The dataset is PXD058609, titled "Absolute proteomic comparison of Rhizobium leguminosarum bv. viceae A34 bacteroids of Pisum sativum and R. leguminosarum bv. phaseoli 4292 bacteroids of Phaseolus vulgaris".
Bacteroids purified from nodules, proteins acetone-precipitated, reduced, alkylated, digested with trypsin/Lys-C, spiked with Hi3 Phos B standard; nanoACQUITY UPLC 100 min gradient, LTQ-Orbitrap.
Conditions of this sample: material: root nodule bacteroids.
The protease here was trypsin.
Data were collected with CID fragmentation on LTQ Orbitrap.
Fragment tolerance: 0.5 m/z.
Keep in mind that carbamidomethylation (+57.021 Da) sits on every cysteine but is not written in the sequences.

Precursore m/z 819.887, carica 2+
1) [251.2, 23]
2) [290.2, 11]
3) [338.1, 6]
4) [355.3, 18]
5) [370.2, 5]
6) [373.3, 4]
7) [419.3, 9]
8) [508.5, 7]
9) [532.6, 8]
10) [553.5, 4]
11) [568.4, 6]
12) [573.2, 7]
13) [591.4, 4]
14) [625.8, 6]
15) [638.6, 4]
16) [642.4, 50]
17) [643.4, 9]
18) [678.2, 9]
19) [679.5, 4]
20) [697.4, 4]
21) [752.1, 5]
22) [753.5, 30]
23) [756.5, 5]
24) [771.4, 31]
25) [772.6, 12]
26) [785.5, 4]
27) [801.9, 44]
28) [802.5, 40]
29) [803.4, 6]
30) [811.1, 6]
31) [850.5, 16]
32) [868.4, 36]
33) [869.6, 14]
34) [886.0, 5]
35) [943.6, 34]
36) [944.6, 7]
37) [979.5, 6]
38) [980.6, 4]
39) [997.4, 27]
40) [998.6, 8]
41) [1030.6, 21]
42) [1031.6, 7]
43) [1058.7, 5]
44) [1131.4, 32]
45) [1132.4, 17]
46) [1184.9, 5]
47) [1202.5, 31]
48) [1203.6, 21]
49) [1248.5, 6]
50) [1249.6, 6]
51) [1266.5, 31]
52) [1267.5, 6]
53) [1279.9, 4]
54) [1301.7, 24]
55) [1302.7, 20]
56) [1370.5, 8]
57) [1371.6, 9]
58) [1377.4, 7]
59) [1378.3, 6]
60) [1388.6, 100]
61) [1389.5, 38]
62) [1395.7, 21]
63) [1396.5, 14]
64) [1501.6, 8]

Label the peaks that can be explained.
373.3 is y3; 642.4 is y6; 771.4 is y7; 943.6 is y9; 1030.6 is y10; 1131.4 is y11; 1202.5 is y12; 1301.7 is y13; 1388.6 is y14; 1501.6 is y15; 251.2 is b2; 338.1 is b3; 508.5 is b5; 753.5 is b8; 868.4 is b9; 997.4 is b10; 1266.5 is b13; 1395.7 is b14; 355.3 is y3-H2O; 1370.5 is y14-H2O; 1371.6 is y14-NH3; 419.3 is b4-H2O; 591.4 is b6-H2O; 678.2 is b7-H2O; 850.5 is b9-H2O; 979.5 is b10-H2O; 1248.5 is b13-H2O; 811.1 is precursor-H2O++; 643.4 is y6 isotope; 772.6 is y7 isotope; 869.6 is b9 isotope; 944.6 is y9 isotope; 980.6 is b10-H2O isotope; 998.6 is b10 isotope; 1031.6 is y10 isotope; 1132.4 is y11 isotope; 1203.6 is y12 isotope; 1249.6 is b13-H2O isotope; 1267.5 is b13 isotope; 1302.7 is y13 isotope; 1389.5 is y14 isotope; 1396.5 is b14 isotope

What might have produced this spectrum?
HLSVATSGDEPGDEPK (99%)

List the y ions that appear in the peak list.
y3, y6, y7, y9, y10, y11, y12, y13, y14 and y15.

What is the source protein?
Nitrogenase molybdenum-iron protein alpha chain (GGE66_006888, A0A7X0A164, Rhizobium leguminosarum), residues 34 to 49.